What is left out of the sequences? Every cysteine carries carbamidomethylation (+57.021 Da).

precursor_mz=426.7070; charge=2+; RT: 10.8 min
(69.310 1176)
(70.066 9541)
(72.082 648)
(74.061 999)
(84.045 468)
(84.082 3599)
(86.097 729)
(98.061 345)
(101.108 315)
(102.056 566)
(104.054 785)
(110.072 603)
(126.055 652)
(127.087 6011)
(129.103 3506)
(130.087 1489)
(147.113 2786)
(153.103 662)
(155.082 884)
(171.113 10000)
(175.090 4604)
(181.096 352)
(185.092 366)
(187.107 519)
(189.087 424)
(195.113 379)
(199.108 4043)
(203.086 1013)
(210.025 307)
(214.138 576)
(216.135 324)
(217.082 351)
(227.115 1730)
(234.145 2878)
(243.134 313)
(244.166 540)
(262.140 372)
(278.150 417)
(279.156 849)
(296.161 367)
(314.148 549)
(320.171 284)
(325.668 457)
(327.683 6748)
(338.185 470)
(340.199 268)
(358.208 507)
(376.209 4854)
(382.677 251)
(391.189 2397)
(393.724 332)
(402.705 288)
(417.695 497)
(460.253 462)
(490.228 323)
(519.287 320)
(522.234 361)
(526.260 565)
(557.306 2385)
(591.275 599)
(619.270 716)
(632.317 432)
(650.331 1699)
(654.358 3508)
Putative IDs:
1. AMMRESK, confident, 99%
Molecular formula: C33H61N11O11S2
Calculated monoisotopic mass: 851.3993 Da
Intensity explained: 31%
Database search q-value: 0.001
From protein: LYR motif-containing protein 4 (Lyrm4, Q8K215)
Residues: 15-21
Species: Mus musculus
Observed mass: 851.399 Da
Explained peaks:
84.045	E-H2O immonium
84.082	K-NH3 immonium
101.108	K immonium
102.056	E immonium
104.054	M immonium
129.103	y1-H2O
130.087	y1-NH3
147.113	y1
175.090	a2
203.086	b2
216.135	y2-H2O
234.145	y2
325.668	y5++
382.677	y6-NH3++
391.189	y6++
490.228	b4
519.287	y4
591.275	a5
619.270	b5
632.317	y5-H2O
650.331	y5
Probably co-isolated: TPPPGQAGK, 2+, precursor 426.73. Ions: b2 199.108, b3 296.161, y5 460.253, y6 557.306, y7 654.358

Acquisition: The sample was obtained from Mus musculus. The sample: material: primary hepatocytes; genotype: liver-specific Cluh knockout. The sample was digested using trypsin. Fragmentation by HCD; spectra measured on Q Exactive.